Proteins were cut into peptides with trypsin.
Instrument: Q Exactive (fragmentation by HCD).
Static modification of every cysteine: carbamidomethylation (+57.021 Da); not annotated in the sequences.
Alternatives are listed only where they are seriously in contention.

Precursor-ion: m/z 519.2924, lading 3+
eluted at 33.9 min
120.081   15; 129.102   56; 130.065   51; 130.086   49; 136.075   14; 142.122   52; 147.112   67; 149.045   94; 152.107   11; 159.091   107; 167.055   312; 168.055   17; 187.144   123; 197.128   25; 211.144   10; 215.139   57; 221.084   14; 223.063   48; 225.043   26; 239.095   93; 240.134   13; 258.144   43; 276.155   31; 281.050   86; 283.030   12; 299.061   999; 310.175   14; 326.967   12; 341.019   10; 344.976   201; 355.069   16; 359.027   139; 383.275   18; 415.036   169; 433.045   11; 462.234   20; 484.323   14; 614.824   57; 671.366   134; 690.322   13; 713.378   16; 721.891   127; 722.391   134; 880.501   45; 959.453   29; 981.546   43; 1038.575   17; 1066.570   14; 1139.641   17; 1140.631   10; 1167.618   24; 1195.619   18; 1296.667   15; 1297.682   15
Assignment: ITLLRPTAGGNWEK
Probability correct: 99%
Mods: none
Calculated mass: 1554.8518 Da
Bonds covered: 8 of 13
Observed mass: 1554.855 Da
Order not shown by the fragments: L4-R5, P6-A8, G9-N11
Labelled peaks: 147.112 [y1]; 276.155 [y2]; 462.234 [y3]; 690.322 [y6]; 959.453 [y9]; 614.824 [y11 2+]; 671.366 [y12 2+]; 721.891 [y13 2+]; 215.139 [b2]; 129.102 [y1-H2O]; 130.086 [y1-NH3]; 258.144 [y2-H2O]; 713.378 [y13-NH3 2+]; 197.128 [b2-H2O]; 187.144 [a2]; 383.275 [LLR internal]; 484.323 [TLLR internal]; 159.091 [imm(W)]; 722.391 [y13 2+ M+1]